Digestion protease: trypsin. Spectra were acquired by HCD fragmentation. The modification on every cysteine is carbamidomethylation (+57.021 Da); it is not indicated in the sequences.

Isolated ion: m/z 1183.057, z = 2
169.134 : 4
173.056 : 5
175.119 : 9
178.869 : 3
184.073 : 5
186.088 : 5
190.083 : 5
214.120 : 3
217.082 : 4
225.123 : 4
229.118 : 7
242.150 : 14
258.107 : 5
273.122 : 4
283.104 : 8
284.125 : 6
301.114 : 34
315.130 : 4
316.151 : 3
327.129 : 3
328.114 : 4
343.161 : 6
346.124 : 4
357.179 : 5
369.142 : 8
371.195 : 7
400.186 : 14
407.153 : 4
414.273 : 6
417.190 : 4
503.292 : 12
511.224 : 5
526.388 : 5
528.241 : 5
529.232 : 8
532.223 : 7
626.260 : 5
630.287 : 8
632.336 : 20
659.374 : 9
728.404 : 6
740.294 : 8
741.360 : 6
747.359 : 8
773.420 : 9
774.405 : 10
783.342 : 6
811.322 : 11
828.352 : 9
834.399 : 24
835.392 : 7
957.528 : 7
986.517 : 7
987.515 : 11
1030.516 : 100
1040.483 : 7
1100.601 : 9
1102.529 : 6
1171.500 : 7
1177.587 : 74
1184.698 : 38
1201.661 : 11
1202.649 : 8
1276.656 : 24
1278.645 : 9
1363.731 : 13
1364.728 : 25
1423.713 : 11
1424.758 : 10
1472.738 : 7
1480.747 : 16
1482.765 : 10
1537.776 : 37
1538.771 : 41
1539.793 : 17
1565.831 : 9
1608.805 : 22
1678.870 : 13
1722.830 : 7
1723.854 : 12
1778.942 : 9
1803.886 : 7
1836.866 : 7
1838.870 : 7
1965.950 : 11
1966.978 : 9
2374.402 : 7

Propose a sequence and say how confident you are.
{"DGQVENNAGGFVFPVSDETQVR": "confident, 99%"}

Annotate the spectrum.
- b2, 173.056
- y1, 175.119
- internal GQ, 186.088
- internal VE, 229.118
- a3, 273.122
- b3-H2O, 283.104
- b3, 301.114
- internal DET-H2O, 328.114
- internal VEN, 343.161
- internal DET, 346.124
- internal QVE, 357.179
- b4, 400.186
- y4, 503.292
- b5-H2O, 511.224
- b5, 529.232
- y5, 632.336
- b7-NH3, 740.294
- y6, 747.359
- b8-NH3, 811.322
- b8, 828.352
- y7, 834.399
- y9, 1030.516
- b12-NH3, 1171.500
- y10, 1177.587
- y11, 1276.656
- y12, 1423.713
- y13, 1480.747
- y14, 1537.776
- y14 iso1, 1538.771
- y15, 1608.805
- y16, 1722.830
- y17, 1836.866
- y18, 1965.950
Further peaks fit a co-eluting peptide: LQESEVNSIYTLNVNGQEVVK (2+), giving b2 242.150, b3 371.195, y6 659.374, y7 773.420, y12 1363.731